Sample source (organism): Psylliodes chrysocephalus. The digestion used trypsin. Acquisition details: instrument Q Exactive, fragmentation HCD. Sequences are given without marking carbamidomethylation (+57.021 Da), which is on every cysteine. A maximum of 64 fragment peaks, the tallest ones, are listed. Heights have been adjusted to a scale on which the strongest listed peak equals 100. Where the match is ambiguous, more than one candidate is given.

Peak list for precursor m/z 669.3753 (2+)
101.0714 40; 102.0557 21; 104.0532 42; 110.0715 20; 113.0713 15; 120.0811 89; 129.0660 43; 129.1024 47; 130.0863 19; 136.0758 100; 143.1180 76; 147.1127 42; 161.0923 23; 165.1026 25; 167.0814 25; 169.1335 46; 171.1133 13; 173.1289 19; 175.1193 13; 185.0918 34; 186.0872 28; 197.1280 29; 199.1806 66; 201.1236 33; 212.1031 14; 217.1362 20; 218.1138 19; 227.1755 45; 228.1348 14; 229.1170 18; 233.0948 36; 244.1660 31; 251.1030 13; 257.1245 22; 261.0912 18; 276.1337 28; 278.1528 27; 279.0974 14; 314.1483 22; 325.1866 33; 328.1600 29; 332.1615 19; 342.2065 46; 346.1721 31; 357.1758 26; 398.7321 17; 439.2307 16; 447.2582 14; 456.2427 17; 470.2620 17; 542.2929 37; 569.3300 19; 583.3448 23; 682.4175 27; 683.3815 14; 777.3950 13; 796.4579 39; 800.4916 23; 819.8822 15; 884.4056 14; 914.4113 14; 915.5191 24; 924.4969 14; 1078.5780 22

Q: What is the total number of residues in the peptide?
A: Peptide length = 13 residues.

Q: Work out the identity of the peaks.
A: 161.0923: y2, 218.1138: y3, 346.1721: y4, 542.2929: y6, 227.1755: b2, 342.2065: b3, 583.3448: b5, 682.4175: b6, 796.4579: b7, 328.1600: y4-H2O, 199.1806: a2, 101.0714: Imm-Q

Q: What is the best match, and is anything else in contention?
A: IIDLQVNPVQGAA (near certain, 99%)